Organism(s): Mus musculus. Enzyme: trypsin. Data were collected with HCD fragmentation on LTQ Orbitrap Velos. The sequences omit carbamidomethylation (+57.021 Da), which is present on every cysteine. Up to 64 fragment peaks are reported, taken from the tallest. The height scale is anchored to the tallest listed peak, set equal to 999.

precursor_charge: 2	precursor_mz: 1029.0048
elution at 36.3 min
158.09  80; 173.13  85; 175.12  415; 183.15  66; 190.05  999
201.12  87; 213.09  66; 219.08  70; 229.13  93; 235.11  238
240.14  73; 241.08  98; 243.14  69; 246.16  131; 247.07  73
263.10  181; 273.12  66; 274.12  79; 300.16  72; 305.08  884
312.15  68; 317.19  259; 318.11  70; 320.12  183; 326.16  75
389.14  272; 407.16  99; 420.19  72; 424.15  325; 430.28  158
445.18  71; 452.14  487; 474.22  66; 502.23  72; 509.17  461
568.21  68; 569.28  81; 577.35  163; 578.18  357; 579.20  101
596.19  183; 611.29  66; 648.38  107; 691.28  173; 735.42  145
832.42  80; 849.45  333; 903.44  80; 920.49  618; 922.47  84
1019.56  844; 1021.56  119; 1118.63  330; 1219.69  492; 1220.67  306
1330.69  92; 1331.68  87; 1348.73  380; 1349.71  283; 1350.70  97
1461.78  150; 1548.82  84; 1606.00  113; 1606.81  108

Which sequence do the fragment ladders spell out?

With a charge of 2+, the precursor at m/z 1029.0048 amounts to 2055.995 Da as a neutral molecule.

y series read C-terminus first; origin at water plus a proton (19.018):
y1 175.12: +156.10 = R
y2 246.16: +71.04 = A
y3 317.19: +71.03 = A
y4 430.28: +113.09 = L/I
y5 577.35: +147.07 = F
y6 648.38: +71.03 = A
y7 735.42: +87.04 = S
y8 849.45: +114.03 = N
y9 920.49: +71.04 = A
y10 1019.56: +99.07 = V
y11 1118.63: +99.07 = V
y12 1219.69: +101.06 = T
y13 1348.73: +129.04 = E
What remains between the final y ion and the whole peptide (MH+)? 708.27 = an open gap

Stepping through the b ions from the N-terminus, beginning from a proton (1.007):
b1 190.05: +189.04 = M(+15.99) with the terminal +42.01
b2 305.08: +115.03 = D
b3 452.14: +147.06 = F
b4 509.17: +57.03 = G
b5 596.19: +87.02 = S

Between the cleavages of b 596.19 and y 1348.73, by the precursor mass: 113.09 = L/I

We match the spectrum to (ac)-M(ox)DFGSLETVVANSAFIAAR, calculated mass 2055.994 Da. Telling L from I takes more than these masses.

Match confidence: 99%
Peak identities: 175.12 is y1, 246.16 is y2, 317.19 is y3, 430.28 is y4, 577.35 is y5, 648.38 is y6, 735.42 is y7, 849.45 is y8, 920.49 is y9, 1019.56 is y10, 1118.63 is y11, 1219.69 is y12, 1348.73 is y13, 1461.78 is y14, 1548.82 is y15, 190.05 is b1, 305.08 is b2, 452.14 is b3, 509.17 is b4, 596.19 is b5, 158.09 is y1-NH3, 229.13 is y2-NH3, 300.16 is y3-NH3, 832.42 is y8-NH3, 1330.69 is y13-H2O, 1331.68 is y13-NH3, 241.08 is b2-CH4SO, 578.18 is b5-H2O, 691.28 is b6-H2O, 424.15 is a3, 568.21 is a5, 173.13 is SL-CO internal, 201.12 is SL internal, 235.11 is DF-CO internal, 243.14 is LE internal, 263.10 is DF internal, 273.12 is ANS internal, 320.12 is DFG internal, 407.16 is DFGS internal